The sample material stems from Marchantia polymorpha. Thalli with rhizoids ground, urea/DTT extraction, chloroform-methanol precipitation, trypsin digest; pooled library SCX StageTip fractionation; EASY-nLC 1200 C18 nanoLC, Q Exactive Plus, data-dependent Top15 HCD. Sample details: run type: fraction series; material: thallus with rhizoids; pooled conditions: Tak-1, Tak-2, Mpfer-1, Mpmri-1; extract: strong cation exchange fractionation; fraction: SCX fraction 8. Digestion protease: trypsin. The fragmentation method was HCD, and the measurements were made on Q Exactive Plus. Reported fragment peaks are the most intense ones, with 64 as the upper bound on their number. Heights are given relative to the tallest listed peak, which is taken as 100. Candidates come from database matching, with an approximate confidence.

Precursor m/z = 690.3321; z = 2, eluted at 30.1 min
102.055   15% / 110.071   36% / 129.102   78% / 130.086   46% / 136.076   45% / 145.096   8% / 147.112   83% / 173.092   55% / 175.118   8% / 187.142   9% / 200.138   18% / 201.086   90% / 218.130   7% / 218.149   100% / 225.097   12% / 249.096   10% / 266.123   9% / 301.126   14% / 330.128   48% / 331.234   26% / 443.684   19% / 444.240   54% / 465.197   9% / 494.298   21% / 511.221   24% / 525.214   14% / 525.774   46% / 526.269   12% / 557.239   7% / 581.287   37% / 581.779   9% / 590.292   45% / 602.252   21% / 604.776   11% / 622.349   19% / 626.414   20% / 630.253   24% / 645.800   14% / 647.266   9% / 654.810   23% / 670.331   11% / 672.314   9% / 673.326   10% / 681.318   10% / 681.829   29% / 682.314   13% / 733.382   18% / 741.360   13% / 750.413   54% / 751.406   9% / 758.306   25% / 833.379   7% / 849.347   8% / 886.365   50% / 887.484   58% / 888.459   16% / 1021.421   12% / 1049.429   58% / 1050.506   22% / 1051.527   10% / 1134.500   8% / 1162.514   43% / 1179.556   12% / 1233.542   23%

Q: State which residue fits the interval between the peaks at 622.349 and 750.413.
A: The difference is 128.064, which corresponds to glutamine (Q), residue mass 128.059.

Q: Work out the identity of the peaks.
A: 218.149 = y2 | 201.086 = b2 | 147.112 = y1 | 129.102 = y1-H2O | 1049.429 = b8 | 887.484 = y7 | 173.092 = a2 | 444.240 = y7++ | 750.413 = y6 | 886.365 = b7 | 330.128 = b3 | 525.774 = y8++ | 130.086 = y1-NH3 | 136.076 = Imm-Y | 590.292 = y9++ | 1162.514 = b9 | 581.287 = y9-H2O++ | 110.071 = Imm-H | 681.829 = precursor-NH3++ | 331.234 = y3 | 758.306 = b6 | 630.253 = b5 | 1233.542 = b10 | 654.810 = y10++ | 494.298 = y4 | 602.252 = a5 | 622.349 = y5 | 443.684 = b7++ | 733.382 = y6-NH3 | 200.138 = y2-H2O | 102.055 = Imm-E | 525.214 = b8++ | 301.126 = internal YH | 645.800 = y10-H2O++ | 681.318 = precursor-H2O++ | 266.123 = internal HQ | 581.779 = y9-NH3++

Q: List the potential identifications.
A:
- AEEYHQQYLAK, 99%

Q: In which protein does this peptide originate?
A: peptide-methionine (S)-S-oxide reductase (AXG93_1913s1250, A0A176WK50), residues 243 to 253.